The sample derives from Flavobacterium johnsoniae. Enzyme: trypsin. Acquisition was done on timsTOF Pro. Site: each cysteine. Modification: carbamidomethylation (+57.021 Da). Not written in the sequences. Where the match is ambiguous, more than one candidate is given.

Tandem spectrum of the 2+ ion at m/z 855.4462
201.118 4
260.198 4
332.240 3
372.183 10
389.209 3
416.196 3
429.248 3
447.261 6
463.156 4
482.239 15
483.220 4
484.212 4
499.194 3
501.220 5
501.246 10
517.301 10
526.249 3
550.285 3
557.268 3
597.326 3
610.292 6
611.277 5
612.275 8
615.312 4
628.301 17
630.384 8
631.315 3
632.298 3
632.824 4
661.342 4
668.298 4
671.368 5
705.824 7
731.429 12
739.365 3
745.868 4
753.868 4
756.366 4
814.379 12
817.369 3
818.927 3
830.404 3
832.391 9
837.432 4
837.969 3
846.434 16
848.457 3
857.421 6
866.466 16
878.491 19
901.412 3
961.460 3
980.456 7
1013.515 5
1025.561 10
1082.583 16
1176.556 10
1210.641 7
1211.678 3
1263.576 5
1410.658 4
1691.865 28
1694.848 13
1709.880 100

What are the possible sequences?
1. LGNSQQGFFTLADALK | confident

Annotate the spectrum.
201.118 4 none
260.198 4 y2
332.240 3 none
372.183 10 b4
389.209 3 none
416.196 3 none
429.248 3 none
447.261 6 none
463.156 4 none
482.239 15 b5-H2O
483.220 4 b5-NH3
484.212 4 none
499.194 3 none
501.220 5 none
501.246 10 none
517.301 10 y5
526.249 3 none
550.285 3 none
557.268 3 none
597.326 3 none
610.292 6 b6-H2O
611.277 5 b6-NH3
612.275 8 none
615.312 4 none
628.301 17 b6
630.384 8 y6
631.315 3 none
632.298 3 none
632.824 4 none
661.342 4 y12-NH3 2+
668.298 4 b7-NH3
671.368 5 none
705.824 7 none
731.429 12 y7
739.365 3 none
745.868 4 none
753.868 4 none
756.366 4 none
814.379 12 b8-H2O
817.369 3 none
818.927 3 none
830.404 3 none
832.391 9 b8
837.432 4 none
837.969 3 none
846.434 16 precursor-H2O 2+
848.457 3 none
857.421 6 none
866.466 16 none
878.491 19 y8
901.412 3 none
961.460 3 b9-H2O
980.456 7 none
1013.515 5 none
1025.561 10 y9
1082.583 16 y10
1176.556 10 b11-NH3
1210.641 7 y11
1211.678 3 none
1263.576 5 none
1410.658 4 none
1691.865 28 none
1694.848 13 none
1709.880 100 precursor

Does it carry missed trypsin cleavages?
No.